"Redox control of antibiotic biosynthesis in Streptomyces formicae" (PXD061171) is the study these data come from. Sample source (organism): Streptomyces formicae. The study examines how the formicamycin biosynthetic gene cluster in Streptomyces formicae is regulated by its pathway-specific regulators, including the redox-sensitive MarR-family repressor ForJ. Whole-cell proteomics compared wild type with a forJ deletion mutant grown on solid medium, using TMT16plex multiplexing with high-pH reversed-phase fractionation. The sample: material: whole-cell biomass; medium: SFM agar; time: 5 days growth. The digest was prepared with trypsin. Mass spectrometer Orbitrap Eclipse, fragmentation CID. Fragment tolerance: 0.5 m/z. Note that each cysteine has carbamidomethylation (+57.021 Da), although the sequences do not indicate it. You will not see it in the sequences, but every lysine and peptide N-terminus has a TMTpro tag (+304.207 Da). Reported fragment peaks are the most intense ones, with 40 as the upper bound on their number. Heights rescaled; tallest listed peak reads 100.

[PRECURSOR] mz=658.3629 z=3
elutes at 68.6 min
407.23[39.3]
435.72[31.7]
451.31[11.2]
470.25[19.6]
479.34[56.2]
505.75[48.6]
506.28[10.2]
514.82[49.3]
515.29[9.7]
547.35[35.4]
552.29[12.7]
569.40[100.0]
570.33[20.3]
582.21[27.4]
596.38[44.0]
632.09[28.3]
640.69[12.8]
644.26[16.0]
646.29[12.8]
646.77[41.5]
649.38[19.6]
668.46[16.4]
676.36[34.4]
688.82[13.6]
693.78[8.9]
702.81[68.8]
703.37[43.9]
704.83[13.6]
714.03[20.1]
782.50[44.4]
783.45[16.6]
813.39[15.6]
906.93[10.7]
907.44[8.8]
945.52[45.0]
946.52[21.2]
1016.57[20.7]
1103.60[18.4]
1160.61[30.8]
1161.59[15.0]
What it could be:
* LEEHGSAYNVPLALR (prob. 0.99)
Modifications: only the fixed ones
Precursor mass error: -1.7 ppm
Bonds covered: 9 of 14
Measured neutral mass: 1972.067 Da
Order not shown by the fragments: L1-E2, P11-R15
Identified fragments: 569.40 y5; 668.46 y6; 782.50 y7; 945.52 y8; 1016.57 y9; 1103.60 y10; 1160.61 y11; 649.38 y12++; 714.03 y13++; 547.35 b2; 676.36 b3; 813.39 b4; 407.23 b4++; 435.72 b5++; 479.34 b6++; 514.82 b7++; 596.38 b8++; 702.81 b10++; 704.83 y13-H2O++; 505.75 b7-H2O++; 644.26 b9-H2O++; 552.29 y10++ or y5-NH3; 570.33 y5 M+1; 783.45 y7 M+1; 946.52 y8 M+1; 1161.59 y11 M+1